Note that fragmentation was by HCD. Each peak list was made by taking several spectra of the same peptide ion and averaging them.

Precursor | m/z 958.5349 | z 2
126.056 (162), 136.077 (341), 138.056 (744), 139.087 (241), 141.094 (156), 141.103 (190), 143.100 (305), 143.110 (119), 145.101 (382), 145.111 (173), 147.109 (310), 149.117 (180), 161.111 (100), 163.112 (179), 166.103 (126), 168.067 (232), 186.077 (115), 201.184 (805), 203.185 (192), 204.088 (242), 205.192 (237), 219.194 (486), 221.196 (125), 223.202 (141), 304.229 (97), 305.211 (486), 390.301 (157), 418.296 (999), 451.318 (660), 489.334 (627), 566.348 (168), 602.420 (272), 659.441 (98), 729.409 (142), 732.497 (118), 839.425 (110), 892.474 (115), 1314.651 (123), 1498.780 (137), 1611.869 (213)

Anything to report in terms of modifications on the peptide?
Yes. Present: an iTRAQ 8-plex tag on the N-terminus and an iTRAQ 8-plex tag on K11.

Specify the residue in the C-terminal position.
Lysine, K.

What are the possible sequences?
(itraq8)-IALGTTYYYDK(itraq8) (near certain)

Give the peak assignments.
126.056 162 ?
136.077 341 Y immonium
138.056 744 ?
139.087 241 ?
141.094 156 ?
141.103 190 ?
143.100 305 ?
143.110 119 ?
145.101 382 ?
145.111 173 ?
147.109 310 ?
149.117 180 ?
161.111 100 ?
163.112 179 ?
166.103 126 ?
168.067 232 ?
186.077 115 ?
201.184 805 ?
203.185 192 ?
204.088 242 ?
205.192 237 ?
219.194 486 ?
221.196 125 ?
223.202 141 ?
304.229 97 ?
305.211 486 tag ion
390.301 157 a1
418.296 999 b1
451.318 660 y1
489.334 627 b2
566.348 168 y2
602.420 272 b3
659.441 98 b4
729.409 142 y3
732.497 118 ?
839.425 110 ?
892.474 115 y4
1314.651 123 y8
1498.780 137 y10
1611.869 213 ?

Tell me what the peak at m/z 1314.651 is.
m/z 1314.651 corresponds to y8, i.e. the last 8 residues (GTTYYYDK), charge 1+.